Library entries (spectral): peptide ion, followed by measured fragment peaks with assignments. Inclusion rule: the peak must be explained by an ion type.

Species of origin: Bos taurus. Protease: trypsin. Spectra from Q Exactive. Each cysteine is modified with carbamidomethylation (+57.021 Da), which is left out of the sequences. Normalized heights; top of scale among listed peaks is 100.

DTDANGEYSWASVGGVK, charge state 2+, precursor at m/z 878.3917
```
{147.11, 19.7} = y1
{199.07, 63.2} = b2-H2O
{217.08, 38.8} = b2
{314.10, 49.0} = b3-H2O
{332.11, 61.7} = b3
{360.22, 100.0} = y4
{459.29, 33.8} = y5
{546.33, 68.4} = y6
{617.36, 55.9} = y7
{803.44, 47.8} = y8
{890.48, 82.7} = y9
{1053.53, 55.9} = y10
{1239.59, 40.0} = y12
{1240.60, 41.4} = y12 isotope
```
Probability: 0.99